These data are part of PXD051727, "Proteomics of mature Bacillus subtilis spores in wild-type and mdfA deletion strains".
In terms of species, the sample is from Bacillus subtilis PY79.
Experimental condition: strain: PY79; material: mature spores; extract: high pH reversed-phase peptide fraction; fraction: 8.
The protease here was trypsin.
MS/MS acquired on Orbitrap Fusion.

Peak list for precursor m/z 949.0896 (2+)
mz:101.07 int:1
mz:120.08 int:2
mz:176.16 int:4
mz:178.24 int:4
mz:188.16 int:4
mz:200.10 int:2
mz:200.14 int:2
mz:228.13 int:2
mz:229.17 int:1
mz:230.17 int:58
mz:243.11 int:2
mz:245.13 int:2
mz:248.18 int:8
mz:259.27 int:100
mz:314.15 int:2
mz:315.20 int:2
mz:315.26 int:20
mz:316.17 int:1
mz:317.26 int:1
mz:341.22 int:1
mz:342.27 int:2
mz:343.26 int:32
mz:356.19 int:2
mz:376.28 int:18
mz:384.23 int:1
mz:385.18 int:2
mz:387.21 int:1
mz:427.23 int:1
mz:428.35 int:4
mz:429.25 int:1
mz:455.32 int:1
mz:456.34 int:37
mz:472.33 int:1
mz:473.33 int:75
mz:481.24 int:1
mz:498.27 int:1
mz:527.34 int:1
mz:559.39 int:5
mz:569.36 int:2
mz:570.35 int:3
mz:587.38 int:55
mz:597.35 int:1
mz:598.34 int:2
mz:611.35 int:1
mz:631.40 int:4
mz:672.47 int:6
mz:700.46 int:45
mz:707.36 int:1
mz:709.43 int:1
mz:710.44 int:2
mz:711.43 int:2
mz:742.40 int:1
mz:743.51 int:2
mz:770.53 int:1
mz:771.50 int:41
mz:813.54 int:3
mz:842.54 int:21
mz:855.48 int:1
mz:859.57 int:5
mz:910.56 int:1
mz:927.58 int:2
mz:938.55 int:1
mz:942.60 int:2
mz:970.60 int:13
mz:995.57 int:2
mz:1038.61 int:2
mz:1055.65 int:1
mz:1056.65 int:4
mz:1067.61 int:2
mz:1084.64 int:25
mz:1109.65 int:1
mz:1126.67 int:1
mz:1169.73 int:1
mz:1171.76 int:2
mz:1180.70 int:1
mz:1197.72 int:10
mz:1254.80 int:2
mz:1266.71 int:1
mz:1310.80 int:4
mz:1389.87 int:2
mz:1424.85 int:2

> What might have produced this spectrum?
[+229.1629]-ILMLAAQNILNPK[+229.1629] [confident]

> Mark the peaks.
m/z 101.07: Q immonium
m/z 200.10: int AQ
m/z 200.14: int NI-28
m/z 228.13: int NI
m/z 230.17: intact tag
m/z 243.11: int QN
m/z 245.13: int LM
m/z 314.15: int AQN
m/z 315.26: a1
m/z 316.17: int MLA
m/z 341.22: int NIL
m/z 343.26: b1
m/z 356.19: int QNI
m/z 376.28: y1
m/z 384.23: int LAAQ
m/z 385.18: int AAQN
m/z 387.21: int MLAA
m/z 427.23: int AQNI
m/z 428.35: a2
m/z 429.25: int LMLA
m/z 455.32: y2-18
m/z 456.34: b2
m/z 473.33: y2
m/z 559.39: a3
m/z 569.36: b3-18
m/z 570.35: y3-17
m/z 587.38: b3
m/z 672.47: a4
m/z 700.46: b4
m/z 743.51: a5
m/z 771.50: b5
m/z 813.54: y5
m/z 842.54: b6
m/z 910.56: y6-17
m/z 927.58: y6
m/z 942.60: a7
m/z 970.60: b7
m/z 1038.61: y7-17
m/z 1055.65: y7
m/z 1056.65: a8
m/z 1067.61: b8-17
m/z 1084.64: b8
m/z 1109.65: y8-17
m/z 1126.67: y8
m/z 1169.73: a9
m/z 1180.70: b9-17
m/z 1197.72: b9
m/z 1310.80: b10
m/z 1424.85: b11

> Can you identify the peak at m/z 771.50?
m/z: 771.50 | Ion: b5 | Description: the first 5 residues (ILMLA), charge 1+